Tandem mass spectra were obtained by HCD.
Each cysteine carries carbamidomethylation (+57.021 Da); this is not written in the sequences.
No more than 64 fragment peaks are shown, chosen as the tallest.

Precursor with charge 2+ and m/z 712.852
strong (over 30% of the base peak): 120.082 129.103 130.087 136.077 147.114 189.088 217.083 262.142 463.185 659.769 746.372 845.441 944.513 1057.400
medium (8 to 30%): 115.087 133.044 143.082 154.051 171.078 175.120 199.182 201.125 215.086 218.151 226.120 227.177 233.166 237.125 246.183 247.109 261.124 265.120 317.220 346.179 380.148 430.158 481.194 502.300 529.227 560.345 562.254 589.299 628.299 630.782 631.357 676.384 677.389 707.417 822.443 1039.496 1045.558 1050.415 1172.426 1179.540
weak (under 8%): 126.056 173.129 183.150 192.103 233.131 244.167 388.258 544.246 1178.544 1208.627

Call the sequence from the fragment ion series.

The precursor m/z of 712.852 at charge 2+ translates to a neutral mass of 1423.689 Da.

y ladder as read from the C-terminus, with water plus a proton (19.018) as the base:
y1 147.114: +128.096 = K
y2 218.151: +71.037 = A
y3 317.220: +99.069 = V
y4 388.258: +71.038 = A
y5 502.300: +114.042 = N
y7 746.372: +244.072 = possibly D + E, or M(+15.99) + P (order not shown)
y8 845.441: +99.069 = V
y9 944.513: +99.072 = V
y10 1045.558: +101.045 = T
y11 1208.627: +163.069 = Y
Intact peptide (MH+) less the final y ion: 216.07 = possibly D + T, or E + S (order not shown)

The b-ion series, read from the N-terminus, with a start of 1.007 (one proton):
b2 217.083: +216.076 = possibly D + T, or E + S (order not shown)
b3 380.148: +163.065 = Y
b4 481.194: +101.046 = T

Putting the steps together: <216.076>YTVV<244.072>NAVAK. This is not a full sequence.

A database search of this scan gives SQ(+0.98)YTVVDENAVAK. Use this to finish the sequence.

The gap of 216.076 is SQ(+0.98), calculated 216.075.
The gap of 244.072 is DE, calculated 244.070.
The peptide's calculated mass is 1423.683 Da.

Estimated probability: 99%
Ion assignments:
129.103  y_1-18
130.087  y_1-17
136.077  immonium Y
147.114  y_1
189.088  a_2
201.125  y_2-17
217.083  b_2
218.151  y_2
237.125  internal YT-28
247.109  internal YT-18
265.120  internal YT
317.220  y_3
380.148  b_3
388.258  y_4
430.158  internal DENA
463.185  b_4-18
481.194  b_4
502.300  y_5
562.254  b_5-18
746.372  y_7
845.441  y_8
944.513  y_9
1045.558  y_10
1208.627  y_11